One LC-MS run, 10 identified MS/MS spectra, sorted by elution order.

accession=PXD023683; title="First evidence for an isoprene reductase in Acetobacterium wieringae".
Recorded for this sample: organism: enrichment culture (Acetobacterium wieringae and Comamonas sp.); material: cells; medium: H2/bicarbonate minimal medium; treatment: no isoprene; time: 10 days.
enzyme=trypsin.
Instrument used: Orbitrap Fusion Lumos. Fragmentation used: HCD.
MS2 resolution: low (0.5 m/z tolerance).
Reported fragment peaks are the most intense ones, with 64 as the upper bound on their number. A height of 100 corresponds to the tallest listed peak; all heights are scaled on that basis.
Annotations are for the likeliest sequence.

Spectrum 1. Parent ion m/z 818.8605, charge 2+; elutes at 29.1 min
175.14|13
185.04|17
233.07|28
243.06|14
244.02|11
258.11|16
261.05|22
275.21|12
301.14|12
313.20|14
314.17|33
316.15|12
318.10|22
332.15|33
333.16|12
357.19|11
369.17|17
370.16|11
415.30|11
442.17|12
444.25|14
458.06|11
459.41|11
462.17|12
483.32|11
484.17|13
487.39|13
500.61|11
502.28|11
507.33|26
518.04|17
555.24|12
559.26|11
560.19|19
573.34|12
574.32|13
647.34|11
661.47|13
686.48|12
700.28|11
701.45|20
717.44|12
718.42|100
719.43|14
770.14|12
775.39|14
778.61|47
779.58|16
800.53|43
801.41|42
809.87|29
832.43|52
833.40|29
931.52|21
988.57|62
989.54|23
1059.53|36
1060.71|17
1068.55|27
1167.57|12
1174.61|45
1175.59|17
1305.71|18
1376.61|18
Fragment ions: a2 at 233.07 | b2-H2O at 243.06 | b2 at 261.05 | y2 at 275.21 | b3-H2O at 314.17 | b3 at 332.15 | y4 at 507.33 | b5-H2O at 560.19 | y6 at 718.42 | y6 isotope at 719.43 | precursor-H2O(2+) at 809.87 | y7 at 832.43 | y7 isotope at 833.40 | y8 at 931.52 | y9 at 988.57 | y9 isotope at 989.54 | y10 at 1059.53 | y10 isotope at 1060.71 | y11 at 1174.61 | y11 isotope at 1175.59 | y12 at 1305.71 | y13 at 1376.61
Peptide: EMAMDAGVNPNTMQK
Assignment confidence: very high, 99%
Calculated monoisotopic mass: 1635.7055 Da; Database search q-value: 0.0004

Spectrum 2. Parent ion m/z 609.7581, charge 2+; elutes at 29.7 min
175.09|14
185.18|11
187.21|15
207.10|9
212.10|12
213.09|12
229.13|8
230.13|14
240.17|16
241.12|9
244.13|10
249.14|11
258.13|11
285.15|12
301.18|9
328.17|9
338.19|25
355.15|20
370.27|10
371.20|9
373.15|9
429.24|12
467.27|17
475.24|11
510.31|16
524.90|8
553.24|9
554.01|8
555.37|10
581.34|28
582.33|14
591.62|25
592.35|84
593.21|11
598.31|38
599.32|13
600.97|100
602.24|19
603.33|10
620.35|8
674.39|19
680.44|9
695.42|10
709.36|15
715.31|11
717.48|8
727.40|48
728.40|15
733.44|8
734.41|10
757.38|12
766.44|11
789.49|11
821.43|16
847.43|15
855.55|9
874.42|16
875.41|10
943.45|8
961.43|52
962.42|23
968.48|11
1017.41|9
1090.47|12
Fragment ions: y1 at 175.09 | a2 at 230.13 | b2-H2O at 240.17 | b2 at 258.13 | b3-NH3 at 328.17 | y2 at 338.19 | y3 at 467.27 | b4-NH3 at 475.24 | y4 at 598.31 | y4 isotope at 599.32 | precursor-H2O(2+) at 600.97 | y5-H2O at 709.36 | y5 at 727.40 | y5 isotope at 728.40 | b6-H2O at 734.41 | y6 at 874.42 | y6 isotope at 875.41 | y7-H2O at 943.45 | y7 at 961.43 | y7 isotope at 962.42 | y8 at 1090.47
Peptide: QESFEMEYR
Assignment confidence: very high, 99%
Calculated monoisotopic mass: 1217.5023 Da; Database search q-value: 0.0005

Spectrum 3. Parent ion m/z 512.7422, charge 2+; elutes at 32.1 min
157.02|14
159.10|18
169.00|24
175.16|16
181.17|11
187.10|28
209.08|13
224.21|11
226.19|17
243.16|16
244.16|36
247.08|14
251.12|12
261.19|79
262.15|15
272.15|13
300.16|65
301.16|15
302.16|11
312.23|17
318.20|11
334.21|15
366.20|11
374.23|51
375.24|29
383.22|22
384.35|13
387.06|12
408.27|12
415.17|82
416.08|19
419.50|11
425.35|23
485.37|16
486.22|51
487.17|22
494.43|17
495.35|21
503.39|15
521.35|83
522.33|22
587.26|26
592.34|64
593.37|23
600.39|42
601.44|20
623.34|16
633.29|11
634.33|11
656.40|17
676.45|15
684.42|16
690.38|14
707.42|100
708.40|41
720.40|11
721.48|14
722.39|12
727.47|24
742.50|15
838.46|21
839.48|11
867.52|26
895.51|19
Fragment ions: a2 at 159.10 | b2-H2O at 169.00 | b2 at 187.10 | y2-H2O at 243.16 | y2-NH3 at 244.16 | y2 at 261.19 | b3-H2O at 300.16 | b3 at 318.20 | y3 at 374.23 | b4-H2O at 415.17 | b4-H2O isotope at 416.08 | b5-H2O at 486.22 | b5-H2O isotope at 487.17 | y4 at 521.35 | y4 isotope at 522.33 | y5 at 592.34 | y5 isotope at 593.37 | b6-H2O at 633.29 | y6-NH3 at 690.38 | y6 at 707.42 | y6 isotope at 708.40 | y7 at 838.46 | y7 isotope at 839.48 | y8 at 895.51
Peptide: EGMDAFLNK
Assignment confidence: very high, 99%
Calculated monoisotopic mass: 1023.4695 Da; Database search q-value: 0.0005

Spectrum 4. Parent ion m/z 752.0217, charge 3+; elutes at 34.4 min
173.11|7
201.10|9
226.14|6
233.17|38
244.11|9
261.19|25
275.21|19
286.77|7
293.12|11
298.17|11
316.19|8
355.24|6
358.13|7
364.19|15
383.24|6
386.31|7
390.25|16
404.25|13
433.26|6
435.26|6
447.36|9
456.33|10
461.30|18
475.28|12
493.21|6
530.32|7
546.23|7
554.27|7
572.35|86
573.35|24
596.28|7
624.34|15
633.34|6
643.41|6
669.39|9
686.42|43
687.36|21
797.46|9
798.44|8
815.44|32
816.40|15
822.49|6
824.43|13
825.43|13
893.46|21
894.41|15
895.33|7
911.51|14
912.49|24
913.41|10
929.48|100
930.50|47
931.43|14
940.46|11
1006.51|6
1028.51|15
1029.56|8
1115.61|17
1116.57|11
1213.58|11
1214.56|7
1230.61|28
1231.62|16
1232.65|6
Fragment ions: y2-NH3 at 201.10 | a2 at 233.17 | b2 at 261.19 | y3 at 275.21 | y6(2+) at 286.77 | y4-H2O at 386.31 | b3 at 390.25 | y4 at 404.25 | a4 at 433.26 | b4 at 461.30 | y5 at 475.28 | y6-H2O at 554.27 | y6 at 572.35 | y6 isotope at 573.35 | b5 at 624.34 | y7-NH3 at 669.39 | y7 at 686.42 | y7 isotope at 687.36 | y8-H2O at 797.46 | y8 at 815.44 | y8 isotope at 816.40 | b7 at 824.43 | b8-H2O at 893.46 | b8-H2O isotope at 894.41 | b8 at 911.51 | y9-NH3 at 912.49 | y9-NH3 isotope at 913.41 | y9 at 929.48 | y9 isotope at 930.50 | b9-H2O at 1006.51 | y10 at 1028.51 | y10 isotope at 1029.56 | y11 at 1115.61 | y11 isotope at 1116.57 | y12-NH3 at 1213.58 | y12-NH3 isotope at 1214.56 | y12 at 1230.61 | y12 isotope at 1231.62
Peptide: FLEAYEASIDSVNENPAEGAK
Assignment confidence: very high, 99%
Calculated monoisotopic mass: 2253.0437 Da; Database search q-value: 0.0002

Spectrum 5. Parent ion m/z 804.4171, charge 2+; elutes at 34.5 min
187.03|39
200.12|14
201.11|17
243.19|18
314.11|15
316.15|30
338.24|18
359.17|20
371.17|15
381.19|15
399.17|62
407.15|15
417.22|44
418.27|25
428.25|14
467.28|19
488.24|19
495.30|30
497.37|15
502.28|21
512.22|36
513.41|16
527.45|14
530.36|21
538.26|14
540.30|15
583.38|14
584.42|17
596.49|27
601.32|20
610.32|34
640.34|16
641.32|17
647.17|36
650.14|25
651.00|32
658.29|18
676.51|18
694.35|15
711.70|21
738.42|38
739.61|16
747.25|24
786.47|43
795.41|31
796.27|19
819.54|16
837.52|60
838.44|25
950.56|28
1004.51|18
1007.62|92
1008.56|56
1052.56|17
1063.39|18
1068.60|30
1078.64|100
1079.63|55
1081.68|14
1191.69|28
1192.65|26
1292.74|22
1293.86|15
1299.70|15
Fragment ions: b2 at 187.03 | b3 at 316.15 | b4-H2O at 399.17 | b4 at 417.22 | y4 at 495.30 | a5 at 502.28 | b5-H2O at 512.22 | b5-H2O isotope at 513.41 | b5 at 530.36 | b6-H2O at 583.38 | y11(2+) at 596.49 | b6 at 601.32 | y5 at 610.32 | b7-H2O at 640.34 | y12(2+) at 647.17 | b7 at 658.29 | y13(2+) at 711.70 | y6 at 738.42 | y6 isotope at 739.61 | precursor-H2O(2+) at 795.41 | y7 at 837.52 | y7 isotope at 838.44 | y8 at 950.56 | y9 at 1007.62 | y9 isotope at 1008.56 | y10 at 1078.64 | y10 isotope at 1079.63 | y11 at 1191.69 | y11 isotope at 1192.65 | y12 at 1292.74 | y12 isotope at 1293.86
Peptide: DAETLAGIVKDYQGK
Assignment confidence: very high, 99%
Calculated monoisotopic mass: 1606.8203 Da; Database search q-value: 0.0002

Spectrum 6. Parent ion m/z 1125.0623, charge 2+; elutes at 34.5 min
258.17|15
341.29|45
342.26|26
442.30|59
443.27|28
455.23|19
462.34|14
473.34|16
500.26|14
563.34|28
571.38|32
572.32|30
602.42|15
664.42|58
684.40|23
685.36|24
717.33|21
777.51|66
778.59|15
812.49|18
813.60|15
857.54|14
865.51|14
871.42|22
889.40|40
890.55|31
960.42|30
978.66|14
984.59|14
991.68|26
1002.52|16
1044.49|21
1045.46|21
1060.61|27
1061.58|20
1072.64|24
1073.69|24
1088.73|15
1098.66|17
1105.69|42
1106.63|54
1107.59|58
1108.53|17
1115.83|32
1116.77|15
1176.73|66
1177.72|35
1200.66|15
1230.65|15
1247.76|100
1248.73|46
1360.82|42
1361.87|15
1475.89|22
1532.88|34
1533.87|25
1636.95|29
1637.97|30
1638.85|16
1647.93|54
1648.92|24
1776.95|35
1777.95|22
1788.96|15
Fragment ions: b3 at 258.17 | b5-H2O at 455.23 | y4 at 462.34 | b5 at 473.34 | y5 at 563.34 | b6 at 602.42 | y6 at 664.42 | b7 at 717.33 | y7 at 777.51 | y7 isotope at 778.59 | b9-H2O at 871.42 | b9 at 889.40 | b10-H2O at 984.59 | y9 at 991.68 | b10 at 1002.52 | y10-NH3 at 1088.73 | y10 at 1105.69 | precursor-H2O(2+) at 1115.83 | y11 at 1176.73 | y11 isotope at 1177.72 | a13 or y12-NH3 at 1230.65 | y12 at 1247.76 | y12 isotope at 1248.73 | y13 at 1360.82 | y13 isotope at 1361.87 | y14 at 1475.89 | y15 at 1532.88 | y15 isotope at 1533.87 | y16 at 1647.93 | y16 isotope at 1648.92 | y17 at 1776.95 | y17 isotope at 1777.95
Peptide: LGSSQEDGDIAANTILTTDTVK
Assignment confidence: very high, 99%
Calculated monoisotopic mass: 2248.1071 Da; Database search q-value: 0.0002

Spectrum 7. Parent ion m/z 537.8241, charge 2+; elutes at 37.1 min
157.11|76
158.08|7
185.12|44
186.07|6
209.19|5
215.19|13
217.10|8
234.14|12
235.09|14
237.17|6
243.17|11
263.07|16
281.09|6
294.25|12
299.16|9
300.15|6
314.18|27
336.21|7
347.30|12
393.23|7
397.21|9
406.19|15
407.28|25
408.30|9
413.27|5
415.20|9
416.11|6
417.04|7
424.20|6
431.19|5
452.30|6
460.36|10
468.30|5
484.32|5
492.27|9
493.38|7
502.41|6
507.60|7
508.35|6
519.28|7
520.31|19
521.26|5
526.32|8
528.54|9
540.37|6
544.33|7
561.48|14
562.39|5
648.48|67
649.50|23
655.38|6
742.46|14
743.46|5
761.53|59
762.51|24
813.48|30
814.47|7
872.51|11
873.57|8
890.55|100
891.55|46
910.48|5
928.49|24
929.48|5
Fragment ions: a2 at 157.11 | b2 at 185.12 | y2-NH3 at 217.10 | y2 at 234.14 | b3 at 314.18 | y3 at 347.30 | y4 at 460.36 | y9(2+) at 502.41 | y5-NH3 at 544.33 | y5 at 561.48 | y5 isotope at 562.39 | y6 at 648.48 | y6 isotope at 649.50 | y7 at 761.53 | y7 isotope at 762.51 | y8-H2O at 872.51 | y8 at 890.55 | y8 isotope at 891.55 | b9-H2O at 910.48 | b9 at 928.49 | b9 isotope at 929.48
Peptide: ALEISTLLSK
Assignment confidence: very high, 99%
Calculated monoisotopic mass: 1073.6332 Da; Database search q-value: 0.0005

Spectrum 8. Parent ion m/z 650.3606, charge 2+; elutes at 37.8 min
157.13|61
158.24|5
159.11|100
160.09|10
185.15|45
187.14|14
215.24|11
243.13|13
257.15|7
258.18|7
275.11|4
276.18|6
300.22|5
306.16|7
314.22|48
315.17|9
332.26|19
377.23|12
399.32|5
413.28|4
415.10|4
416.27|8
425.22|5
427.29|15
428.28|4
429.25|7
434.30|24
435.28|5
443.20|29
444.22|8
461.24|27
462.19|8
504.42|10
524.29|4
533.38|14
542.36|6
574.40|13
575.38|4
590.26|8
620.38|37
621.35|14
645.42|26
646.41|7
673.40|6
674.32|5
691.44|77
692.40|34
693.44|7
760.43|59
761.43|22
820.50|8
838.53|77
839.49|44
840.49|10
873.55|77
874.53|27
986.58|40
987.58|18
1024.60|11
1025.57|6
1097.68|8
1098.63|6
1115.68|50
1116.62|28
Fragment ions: a2 at 157.13 | b2 at 185.15 | y2-H2O at 257.15 | y2-NH3 at 258.18 | y2 at 275.11 | b3 at 314.22 | y3 at 332.26 | a4 at 399.32 | b4 at 427.29 | b4 isotope at 428.28 | y4-H2O at 443.20 | y4 at 461.24 | y4 isotope at 462.19 | y5 at 574.40 | y5 isotope at 575.38 | y6 at 645.42 | y6 isotope at 646.41 | y7 at 760.43 | y7 isotope at 761.43 | y8 at 873.55 | y8 isotope at 874.53 | y9 at 986.58 | y9 isotope at 987.58 | b10 at 1025.57 | y10-H2O at 1097.68 | y10 at 1115.68 | y10 isotope at 1116.62
Peptide: AIEIIDALEGQK
Assignment confidence: very high, 99%
Calculated monoisotopic mass: 1298.7082 Da; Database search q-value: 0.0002

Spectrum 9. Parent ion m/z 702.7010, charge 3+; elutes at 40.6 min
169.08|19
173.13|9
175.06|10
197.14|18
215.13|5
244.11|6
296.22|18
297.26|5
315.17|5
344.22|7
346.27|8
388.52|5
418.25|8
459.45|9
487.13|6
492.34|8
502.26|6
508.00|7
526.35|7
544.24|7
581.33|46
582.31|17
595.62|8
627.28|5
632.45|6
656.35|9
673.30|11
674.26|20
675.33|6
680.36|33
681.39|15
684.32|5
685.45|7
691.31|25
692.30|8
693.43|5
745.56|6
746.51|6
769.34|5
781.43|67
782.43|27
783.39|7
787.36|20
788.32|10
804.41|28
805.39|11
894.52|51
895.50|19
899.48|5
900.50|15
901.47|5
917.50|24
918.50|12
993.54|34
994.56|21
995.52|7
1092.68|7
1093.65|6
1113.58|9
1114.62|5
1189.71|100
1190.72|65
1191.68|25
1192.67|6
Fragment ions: b2 at 173.13 | y1 at 175.06 | b7(2+) at 346.27 | y3 at 418.25 | b9(2+) at 459.45 | b5 at 487.13 | b10(2+) at 508.00 | b6-H2O at 526.35 | b6 at 544.24 | y4 at 581.33 | y4 isotope at 582.31 | y10(2+) at 595.62 | b7-H2O at 673.30 | b7-NH3 at 674.26 | b7-NH3 isotope at 675.33 | y5 at 680.36 | y5 isotope at 681.39 | b7 at 691.31 | b7 isotope at 692.30 | y6 at 781.43 | y6 isotope at 782.43 | b8-NH3 at 787.36 | b8-NH3 isotope at 788.32 | b8 at 804.41 | b8 isotope at 805.39 | y7 at 894.52 | y7 isotope at 895.50 | b9-H2O at 899.48 | b9 at 917.50 | b9 isotope at 918.50 | y8 at 993.54 | y8 isotope at 994.56 | y9 at 1092.68 | y9 isotope at 1093.65 | b11 at 1113.58 | b11 isotope at 1114.62 | y10 at 1189.71 | y10 isotope at 1190.72
Peptide: TANEAGM[Oxidation]IIPVVITVYQDR
Assignment confidence: very high, 99%
Calculated monoisotopic mass: 2105.0827 Da; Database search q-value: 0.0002

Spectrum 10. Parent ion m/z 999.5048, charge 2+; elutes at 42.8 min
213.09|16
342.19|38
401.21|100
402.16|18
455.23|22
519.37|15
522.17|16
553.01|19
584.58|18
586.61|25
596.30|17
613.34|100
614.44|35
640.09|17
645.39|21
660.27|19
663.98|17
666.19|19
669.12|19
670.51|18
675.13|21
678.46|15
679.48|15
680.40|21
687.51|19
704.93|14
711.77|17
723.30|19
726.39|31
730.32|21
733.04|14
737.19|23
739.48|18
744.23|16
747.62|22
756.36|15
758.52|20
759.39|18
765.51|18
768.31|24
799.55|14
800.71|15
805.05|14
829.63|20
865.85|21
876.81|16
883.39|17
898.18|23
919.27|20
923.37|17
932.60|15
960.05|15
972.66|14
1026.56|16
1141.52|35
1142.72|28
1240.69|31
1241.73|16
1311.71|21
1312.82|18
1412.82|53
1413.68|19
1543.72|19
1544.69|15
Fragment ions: b2 at 213.09 | b3 at 342.19 | y3 at 401.21 | y3 isotope at 402.16 | b4 at 455.23 | y5-NH3 at 596.30 | y5 at 613.34 | y5 isotope at 614.44 | b6 at 687.51 | y6 at 726.39 | b7 at 758.52 | b9 at 972.66 | y8 at 1026.56 | y9 at 1141.52 | y10 at 1240.69 | y10 isotope at 1241.73 | y11 at 1311.71 | y11 isotope at 1312.82 | y12 at 1412.82 | y12 isotope at 1413.68 | y13 at 1543.72 | y13 isotope at 1544.69
Peptide: IVELMTAVDNWIPDPER
Assignment confidence: very high, 99%
Calculated monoisotopic mass: 1996.9928 Da; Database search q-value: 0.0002